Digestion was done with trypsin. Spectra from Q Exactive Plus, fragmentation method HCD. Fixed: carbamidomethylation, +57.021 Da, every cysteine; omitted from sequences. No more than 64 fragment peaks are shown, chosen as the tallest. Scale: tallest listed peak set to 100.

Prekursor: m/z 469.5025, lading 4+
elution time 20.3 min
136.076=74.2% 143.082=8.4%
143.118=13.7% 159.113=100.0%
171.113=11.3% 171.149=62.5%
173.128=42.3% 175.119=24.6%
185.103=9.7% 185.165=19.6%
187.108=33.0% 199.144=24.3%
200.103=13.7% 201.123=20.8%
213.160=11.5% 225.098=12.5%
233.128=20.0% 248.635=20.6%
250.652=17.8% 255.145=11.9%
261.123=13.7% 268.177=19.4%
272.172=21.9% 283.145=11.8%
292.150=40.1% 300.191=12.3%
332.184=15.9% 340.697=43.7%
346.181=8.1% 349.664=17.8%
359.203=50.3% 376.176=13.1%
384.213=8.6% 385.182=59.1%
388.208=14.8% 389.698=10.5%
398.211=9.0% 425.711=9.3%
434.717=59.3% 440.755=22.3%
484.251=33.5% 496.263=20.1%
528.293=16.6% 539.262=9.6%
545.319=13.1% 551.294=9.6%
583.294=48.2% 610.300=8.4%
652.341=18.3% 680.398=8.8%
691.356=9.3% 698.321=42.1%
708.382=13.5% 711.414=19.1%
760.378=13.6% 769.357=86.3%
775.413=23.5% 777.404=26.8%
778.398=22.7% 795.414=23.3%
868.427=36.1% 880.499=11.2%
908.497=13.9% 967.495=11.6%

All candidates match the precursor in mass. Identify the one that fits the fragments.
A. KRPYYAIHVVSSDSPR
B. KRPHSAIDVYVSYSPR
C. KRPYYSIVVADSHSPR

C: KRPYYSIVVADSHSPR.

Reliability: confident, 99%
Identified fragments: 136.08: immonium Y | 143.12: int VA-CO | 171.11: int VA | 171.15: int VV-CO | 173.13: int SI-CO | 175.12: y1 | 185.17: int IV-CO | 199.14: int VV | 201.12: int SI | 213.16: int IV | 225.10: int SH | 233.13: int PY-CO | 248.64: y4(2+) | 255.15: y2-NH3 | 261.12: int PY | 268.18: b2-NH3 | 272.17: y2 | 283.15: y5-H2O(2+) | 292.15: y5(2+) | 300.19: int SIV | 346.18: b5-NH3(2+) | 349.66: y6(2+) | 359.20: y3 | 376.18: y7-H2O(2+) | 385.18: y7(2+) | 389.70: b6-NH3(2+) | 398.21: b6(2+) | 425.71: y8-H2O(2+) | 434.72: y8(2+) | 484.25: y9(2+) | 496.26: y4 | 528.29: b4-NH3 | 545.32: b4 | 583.29: y5 | 691.36: b5-NH3 | 698.32: y6 | 708.38: b5 | 769.36: y7 | 777.40: b6-H2O | 795.41: b6 | 868.43: y8 | 880.50: a7 | 908.50: b7 | 967.50: y9